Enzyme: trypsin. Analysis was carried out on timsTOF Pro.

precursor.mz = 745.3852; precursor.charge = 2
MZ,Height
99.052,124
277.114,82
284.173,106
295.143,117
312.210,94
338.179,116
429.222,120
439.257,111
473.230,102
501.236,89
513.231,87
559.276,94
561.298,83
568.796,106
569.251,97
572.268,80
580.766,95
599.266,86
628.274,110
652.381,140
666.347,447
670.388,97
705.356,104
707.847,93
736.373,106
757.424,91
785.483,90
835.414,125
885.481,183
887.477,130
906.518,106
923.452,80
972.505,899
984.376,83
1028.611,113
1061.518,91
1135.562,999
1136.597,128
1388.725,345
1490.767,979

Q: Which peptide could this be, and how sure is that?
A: TGPVYSQSTALTHK (high, 99%)

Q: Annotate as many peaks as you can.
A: [(284.17, "y(2)"), (559.28, "y(10)-H2O++"), (652.38, "y(6)-H2O"), (666.35, "y(12)++"), (670.39, "y(6)"), (736.37, "p-H2O++"), (757.42, "y(7)"), (885.48, "y(8)"), (972.51, "y(9)"), (1135.56, "y(10)"), (1388.73, "y(13)")]

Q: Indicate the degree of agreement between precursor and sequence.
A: Referenced to the computed m/z of 745.3859, the error is -0.9 ppm.

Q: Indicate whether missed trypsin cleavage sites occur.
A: Missed sites: 0.

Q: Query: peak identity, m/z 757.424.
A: mz=757.424; ion=y(7); description=the last 7 residues (STALTHK), charge 1+